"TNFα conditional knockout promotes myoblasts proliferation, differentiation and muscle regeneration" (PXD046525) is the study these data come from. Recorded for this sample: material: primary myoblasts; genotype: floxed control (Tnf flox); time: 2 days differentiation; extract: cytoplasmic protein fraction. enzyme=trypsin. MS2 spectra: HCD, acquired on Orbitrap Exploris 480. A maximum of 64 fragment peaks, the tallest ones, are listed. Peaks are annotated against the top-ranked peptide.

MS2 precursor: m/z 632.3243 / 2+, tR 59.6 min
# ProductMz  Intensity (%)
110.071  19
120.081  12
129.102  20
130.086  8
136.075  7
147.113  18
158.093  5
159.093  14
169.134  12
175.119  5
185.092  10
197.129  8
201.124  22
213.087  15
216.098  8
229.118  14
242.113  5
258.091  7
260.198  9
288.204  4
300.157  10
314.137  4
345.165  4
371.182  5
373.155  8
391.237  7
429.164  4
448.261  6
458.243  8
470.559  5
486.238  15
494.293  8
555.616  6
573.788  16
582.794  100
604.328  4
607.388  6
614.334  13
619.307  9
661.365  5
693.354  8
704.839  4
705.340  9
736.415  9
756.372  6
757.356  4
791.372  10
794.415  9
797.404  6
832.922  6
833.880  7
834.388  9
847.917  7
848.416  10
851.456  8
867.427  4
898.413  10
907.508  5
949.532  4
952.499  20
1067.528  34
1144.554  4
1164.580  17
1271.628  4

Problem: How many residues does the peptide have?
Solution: Residue count: 11.

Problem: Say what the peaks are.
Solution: 147.113: y1, 260.198: y2, 494.293: y4, 607.388: y5, 851.456: y7, 952.499: y8, 1067.528: y9, 1164.580: y10, 582.794: y10++, 197.129: b2, 129.102: y1-H2O, 130.086: y1-NH3, 573.788: y10-H2O++, 169.134: a2, 185.092: internal PD-CO, 201.124: internal IS, 213.087: internal PD, 314.137: internal PDT, 429.164: internal PDTD, 120.081: immonium F

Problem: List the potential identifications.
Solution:
1) VPDTDEISFLK [90%]